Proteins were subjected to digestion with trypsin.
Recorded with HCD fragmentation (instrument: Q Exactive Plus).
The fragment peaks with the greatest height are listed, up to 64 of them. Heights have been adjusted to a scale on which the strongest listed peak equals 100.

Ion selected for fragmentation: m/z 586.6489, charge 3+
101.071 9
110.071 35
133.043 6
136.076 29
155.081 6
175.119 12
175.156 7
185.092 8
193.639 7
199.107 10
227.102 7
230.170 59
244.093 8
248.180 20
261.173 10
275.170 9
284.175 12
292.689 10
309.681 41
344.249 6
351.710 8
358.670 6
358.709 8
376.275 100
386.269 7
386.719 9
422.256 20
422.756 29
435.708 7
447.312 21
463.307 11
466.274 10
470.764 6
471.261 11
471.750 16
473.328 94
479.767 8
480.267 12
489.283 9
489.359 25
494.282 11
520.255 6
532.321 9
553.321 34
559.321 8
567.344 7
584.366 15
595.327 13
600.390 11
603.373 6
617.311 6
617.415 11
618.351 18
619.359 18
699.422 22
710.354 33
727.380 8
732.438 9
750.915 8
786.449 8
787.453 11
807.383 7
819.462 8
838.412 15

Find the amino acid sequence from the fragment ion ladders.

In neutral form, the 3+ precursor at m/z 586.6489 has a mass of 1756.925 Da.

y series, reading in from the C-terminus, initial value water plus a proton (19.018):
y1 376.275: +357.257 = K(+229.16)
y2 489.359: +113.084 = L/I
y3 617.415: +128.056 = Q
y4 732.438: +115.023 = D
From the last y ion to the intact peptide (MH+): 1025.49 = a gap of unknown composition

The b ions, taken from the N-terminus, build up from a proton (1.007):
b2 494.282: +493.275 = a gap consistent with T + Y, after taking off the terminal +229.16
b3 595.327: +101.045 = T
b4 710.354: +115.027 = D
b5 838.412: +128.058 = Q

Given the precursor mass, the b ion at 838.412 and the y ion at 732.438 break bonds that are 188.09 apart: a gap consistent with S + T

Partial sequence: <493.275>TDQ<188.09>DQLK(+229.16). Leu and Ile weigh the same, so both are written L.

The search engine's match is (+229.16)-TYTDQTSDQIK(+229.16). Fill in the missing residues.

The gap of 493.275 is (+229.16)-TY, calculated 493.274.
The gap of 188.09 is TS, calculated 188.080.
Total: 1756.925 Da calculated, 1756.925 Da from the precursor.

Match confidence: 99%
Assignments: 376.28 [y_1], 489.36 [y_2], 617.42 [y_3], 732.44 [y_4], 494.28 [b_2], 595.33 [b_3], 710.35 [b_4], 838.41 [b_5], 600.39 [y_3-NH3], 101.07 [imm. Q], 136.08 [imm. Y], 230.17 [whole tag]